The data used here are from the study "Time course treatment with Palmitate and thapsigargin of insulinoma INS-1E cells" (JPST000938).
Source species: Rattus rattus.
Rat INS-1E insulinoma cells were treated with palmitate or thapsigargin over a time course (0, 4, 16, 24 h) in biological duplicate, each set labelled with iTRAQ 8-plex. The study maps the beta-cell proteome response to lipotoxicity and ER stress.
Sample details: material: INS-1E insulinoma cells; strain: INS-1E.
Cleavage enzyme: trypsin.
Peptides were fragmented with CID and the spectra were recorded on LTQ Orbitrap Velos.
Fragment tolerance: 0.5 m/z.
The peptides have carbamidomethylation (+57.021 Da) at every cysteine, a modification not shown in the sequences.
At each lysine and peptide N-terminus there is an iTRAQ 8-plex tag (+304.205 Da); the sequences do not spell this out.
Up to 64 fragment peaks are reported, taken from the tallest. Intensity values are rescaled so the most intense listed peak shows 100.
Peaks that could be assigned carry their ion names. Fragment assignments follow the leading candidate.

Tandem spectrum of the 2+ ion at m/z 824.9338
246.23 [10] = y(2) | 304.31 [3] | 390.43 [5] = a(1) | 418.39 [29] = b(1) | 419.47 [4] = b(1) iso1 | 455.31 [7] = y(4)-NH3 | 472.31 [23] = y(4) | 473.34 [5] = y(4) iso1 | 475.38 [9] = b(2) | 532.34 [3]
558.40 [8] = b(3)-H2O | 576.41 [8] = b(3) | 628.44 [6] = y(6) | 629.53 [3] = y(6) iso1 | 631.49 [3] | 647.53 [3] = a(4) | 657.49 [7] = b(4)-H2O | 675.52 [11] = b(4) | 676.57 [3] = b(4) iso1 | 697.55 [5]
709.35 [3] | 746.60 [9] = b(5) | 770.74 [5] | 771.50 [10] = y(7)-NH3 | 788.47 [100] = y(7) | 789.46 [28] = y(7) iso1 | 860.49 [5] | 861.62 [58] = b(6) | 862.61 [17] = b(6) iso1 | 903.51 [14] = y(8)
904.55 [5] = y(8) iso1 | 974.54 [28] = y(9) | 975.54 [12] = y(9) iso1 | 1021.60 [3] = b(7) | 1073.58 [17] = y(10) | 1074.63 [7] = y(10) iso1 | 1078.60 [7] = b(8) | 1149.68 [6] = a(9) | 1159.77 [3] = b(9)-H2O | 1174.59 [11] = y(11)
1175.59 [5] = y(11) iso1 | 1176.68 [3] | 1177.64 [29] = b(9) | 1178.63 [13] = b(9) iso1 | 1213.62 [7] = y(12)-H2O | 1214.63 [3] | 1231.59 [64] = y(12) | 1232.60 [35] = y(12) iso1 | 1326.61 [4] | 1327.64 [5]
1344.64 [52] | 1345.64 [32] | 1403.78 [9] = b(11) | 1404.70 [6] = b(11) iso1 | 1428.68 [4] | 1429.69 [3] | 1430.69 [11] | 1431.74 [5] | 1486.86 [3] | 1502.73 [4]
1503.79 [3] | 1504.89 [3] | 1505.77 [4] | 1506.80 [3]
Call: LGTVADCGVPEAR (prob. 0.99)
PTMs: only the fixed ones
Calculated monoisotopic mass: 1647.8557 Da
Error: -1.6 ppm
Bonds covered: 10 of 12
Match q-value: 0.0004
Source protein: Succinate-semialdehyde dehydrogenase, mitochondrial (Aldh5a1, P51650)
Residues: 75-87
Observed mass: 1647.853 Da